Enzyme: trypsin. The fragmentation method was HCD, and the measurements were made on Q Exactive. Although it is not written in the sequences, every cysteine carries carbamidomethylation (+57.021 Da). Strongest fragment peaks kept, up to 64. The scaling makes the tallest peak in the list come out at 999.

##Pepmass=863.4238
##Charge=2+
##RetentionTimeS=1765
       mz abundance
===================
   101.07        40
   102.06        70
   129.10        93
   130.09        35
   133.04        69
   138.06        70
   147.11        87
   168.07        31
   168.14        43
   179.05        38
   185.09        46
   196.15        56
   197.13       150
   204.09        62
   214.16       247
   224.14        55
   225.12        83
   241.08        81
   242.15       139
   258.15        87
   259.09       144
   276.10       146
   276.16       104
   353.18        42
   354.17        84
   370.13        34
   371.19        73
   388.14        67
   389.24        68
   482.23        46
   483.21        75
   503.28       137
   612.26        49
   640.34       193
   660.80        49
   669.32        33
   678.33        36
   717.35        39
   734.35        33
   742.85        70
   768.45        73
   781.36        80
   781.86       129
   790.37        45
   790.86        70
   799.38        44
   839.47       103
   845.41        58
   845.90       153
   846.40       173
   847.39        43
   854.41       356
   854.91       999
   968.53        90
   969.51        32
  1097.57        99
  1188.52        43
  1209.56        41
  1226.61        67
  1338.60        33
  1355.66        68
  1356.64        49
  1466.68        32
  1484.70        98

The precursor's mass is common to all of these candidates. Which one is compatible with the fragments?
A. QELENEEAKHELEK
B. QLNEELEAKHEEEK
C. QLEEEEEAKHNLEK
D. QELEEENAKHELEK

Candidate C, QLEEEEEAKHNLEK. In terms of matched b and y ions, the counts are 9 for A, 7 for B, 18 for C and 11 for D.

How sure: secure, 99%
Ions assigned:
147.11  y(1)
276.16  y(2)
389.24  y(3)
503.28  y(4)
640.34  y(5)
768.45  y(6)
839.47  y(7)
968.53  y(8)
1097.57  y(9)
1226.61  y(10)
1355.66  y(11)
678.33  y(11)(2+)
1484.70  y(12)
742.85  y(12)(2+)
799.38  y(13)(2+)
242.15  b(2)
371.19  b(3)
790.37  b(13)(2+)
129.10  y(1)-H2O
130.09  y(1)-NH3
258.15  y(2)-H2O
1209.56  y(10)-NH3
1338.60  y(11)-NH3
669.32  y(11)-H2O(2+)
1466.68  y(12)-H2O
734.35  y(12)-NH3(2+)
224.14  b(2)-H2O
225.12  b(2)-NH3
353.18  b(3)-H2O
354.17  b(3)-NH3
482.23  b(4)-H2O
483.21  b(4)-NH3
612.26  b(5)-NH3
660.80  b(11)-NH3(2+)
781.36  b(13)-H2O(2+)
781.86  b(13)-NH3(2+)
101.07  a(1)
214.16  a(2)
854.41  p-H2O(2+)
854.91  p-NH3(2+)
241.08  internal-EE-H2O
259.09  internal-EE
370.13  internal-EEE-H2O
388.14  internal-EEE
102.06  imm E